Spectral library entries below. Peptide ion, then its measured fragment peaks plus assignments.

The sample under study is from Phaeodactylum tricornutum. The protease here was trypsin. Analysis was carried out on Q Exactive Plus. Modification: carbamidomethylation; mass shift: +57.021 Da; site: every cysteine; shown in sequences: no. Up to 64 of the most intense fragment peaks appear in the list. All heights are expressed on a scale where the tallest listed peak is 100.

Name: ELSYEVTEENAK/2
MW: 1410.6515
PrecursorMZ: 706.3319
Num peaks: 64
101.0711 36
102.0551 20 a1
110.0712 24
120.0805 35
127.0862 7
129.0658 8
129.1019 77 y1-H2O
130.0860 22 y1-NH3
136.0752 100 immonium Y
141.0650 7
143.1172 23
147.1137 28 y1
155.0809 13
159.0753 12
159.1120 14
173.1271 7
175.1186 43
183.1119 20
186.0862 7
186.1231 9
187.1069 69
195.0750 16
197.1278 26
200.1382 17 y2-H2O
201.1227 21 y2-NH3
202.0819 9
204.1332 30
212.1021 14
213.0853 7
215.1023 26
215.1380 77 a2
223.1070 33
225.1227 8 b2-H2O
228.1330 15
243.1329 23 b2
244.1651 8
251.1006 21
265.1161 8
284.1228 17
293.1118 7
312.1545 25 b3-H2O
315.1638 14 y3-NH3
332.1904 20 y3
380.1450 9 SYE internal
430.2293 30
447.2241 7
461.2332 18 y4
498.7675 6
590.2744 16 y5
640.3607 21
662.3232 8
691.3232 47 y6
727.4031 6
767.3553 7
790.3954 39 y7
919.4245 25 y8
920.4540 6
953.4442 6
996.5441 30
1055.5039 6
1082.4808 8 y9
1083.4993 6
1119.5516 7
1169.5183 16 y10
Est. probability: 99%

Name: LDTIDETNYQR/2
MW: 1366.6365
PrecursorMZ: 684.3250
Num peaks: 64
101.0710 8 immonium Q
102.0550 4 immonium E
110.0715 3
120.0806 6
129.1019 13
130.0857 3
136.0753 24 immonium Y
143.1177 5
147.1124 5
157.1332 4
158.0917 3 y1-NH3
169.1331 7
171.0762 2
175.1184 25 y1
183.1121 11
187.1086 3
187.1435 42 TI-CO internal
197.1280 4 TI-H2O internal
199.0710 2 DT-H2O internal
200.1382 4
201.1228 18 a2
204.1336 3
215.1384 10 TI internal
216.0974 4 TN internal
217.0811 10 DT internal
226.1184 2
228.1334 4
229.1176 48 b2
245.0744 4 DE internal
284.1595 10
286.1465 5 y2-NH3
290.1133 3
292.1289 5 YQ internal
294.1443 2
294.1805 5
303.1761 8 y2
311.1708 2
312.1539 34 b3-H2O
330.1647 35 b3
353.2183 2
363.2035 2
379.2342 4
397.2427 9
425.2409 2 b4-H2O
445.1931 2 DTID internal
449.2169 2 y3-NH3
457.2408 3
466.2394 7 y3
563.2565 2 y4-NH3
580.2831 12 y4
663.3181 2 y5-H2O
681.3295 28 y5
763.3636 2
792.3577 5 y6-H2O
793.3503 3 y6-NH3
810.3708 35 y6
907.3884 4 y7-H2O
908.3763 8 y7-NH3
925.3977 100 y7
977.4847 2
1038.4822 21 y8
1139.5288 16 y9
1236.5403 2 y10-H2O
1254.5530 10 y10
Est. probability: 99%